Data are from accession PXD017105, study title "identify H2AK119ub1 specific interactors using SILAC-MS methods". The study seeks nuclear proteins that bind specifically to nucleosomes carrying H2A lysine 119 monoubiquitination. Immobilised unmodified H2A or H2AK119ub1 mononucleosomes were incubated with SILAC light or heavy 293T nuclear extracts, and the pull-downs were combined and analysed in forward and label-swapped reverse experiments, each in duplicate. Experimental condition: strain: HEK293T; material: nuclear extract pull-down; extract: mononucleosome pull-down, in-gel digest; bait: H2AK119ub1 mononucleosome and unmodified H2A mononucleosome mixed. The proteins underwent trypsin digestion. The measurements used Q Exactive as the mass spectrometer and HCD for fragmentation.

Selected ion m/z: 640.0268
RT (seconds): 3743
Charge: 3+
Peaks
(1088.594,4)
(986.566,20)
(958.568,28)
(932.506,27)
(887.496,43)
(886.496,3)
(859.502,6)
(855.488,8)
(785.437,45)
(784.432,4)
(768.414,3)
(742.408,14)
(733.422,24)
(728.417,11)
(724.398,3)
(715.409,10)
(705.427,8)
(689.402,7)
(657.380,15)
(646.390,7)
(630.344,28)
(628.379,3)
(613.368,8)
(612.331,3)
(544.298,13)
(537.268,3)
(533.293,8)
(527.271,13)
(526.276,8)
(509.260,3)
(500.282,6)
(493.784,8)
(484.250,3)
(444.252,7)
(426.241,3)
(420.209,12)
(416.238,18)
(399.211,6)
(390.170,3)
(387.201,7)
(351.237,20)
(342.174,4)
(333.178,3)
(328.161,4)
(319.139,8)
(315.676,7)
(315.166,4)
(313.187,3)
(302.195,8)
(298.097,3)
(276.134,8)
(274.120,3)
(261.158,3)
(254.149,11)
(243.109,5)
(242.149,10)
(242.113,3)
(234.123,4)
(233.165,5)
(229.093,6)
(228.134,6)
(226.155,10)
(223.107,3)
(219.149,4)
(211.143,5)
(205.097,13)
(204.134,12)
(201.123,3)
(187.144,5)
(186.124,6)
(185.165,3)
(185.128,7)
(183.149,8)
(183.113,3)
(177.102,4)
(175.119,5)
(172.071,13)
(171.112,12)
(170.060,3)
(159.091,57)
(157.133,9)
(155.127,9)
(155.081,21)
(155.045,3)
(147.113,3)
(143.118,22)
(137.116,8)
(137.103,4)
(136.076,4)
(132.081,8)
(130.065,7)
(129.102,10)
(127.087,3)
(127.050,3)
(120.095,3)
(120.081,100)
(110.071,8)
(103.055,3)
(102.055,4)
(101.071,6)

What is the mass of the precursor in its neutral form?
The value is 1917.059 Da, the product of (m/z − 1.00728) and 3.

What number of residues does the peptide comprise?
18 residues long.

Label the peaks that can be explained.
101.071 imm(Q) | 120.081 imm(F) | 127.087 int PG-CO | 137.116 y1-H2O | 155.081 int PG | 155.127 y1 | 157.133 a2 | 177.102 int FG-CO | 185.128 b2 | 205.097 int FG | 242.113 int SPG | 242.149 int LQ | 243.109 int QN | 254.149 int PGV | 276.134 int FGA | 302.195 y2 | 313.187 int ALQ | 351.237 b3 | 399.211 y3-NH3 | 416.238 y3 | 444.252 b9^2+ | 493.784 b10^2+ | 527.271 y4-NH3 | 537.268 int PPTSPG | 544.298 y4 | 628.379 b6-H2O | 646.390 b6 | 657.380 y5 | 705.427 a7 | 715.409 b7-H2O | 728.417 y6 | 733.422 b7 | 768.414 y7-NH3 | 785.437 y7 | 859.502 a9 | 887.496 b9 | 932.506 y8 | 958.568 a10 | 986.566 b10 | 1088.594 y10

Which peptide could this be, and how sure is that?
ALR(+10)PPTSPGVFGALQNFK(+8) (99%)

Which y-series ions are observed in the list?
y1, y2, y3, y4, y5, y6, y7, y8 and y10.

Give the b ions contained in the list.
b2, b3, b6, b7, b9 and b10.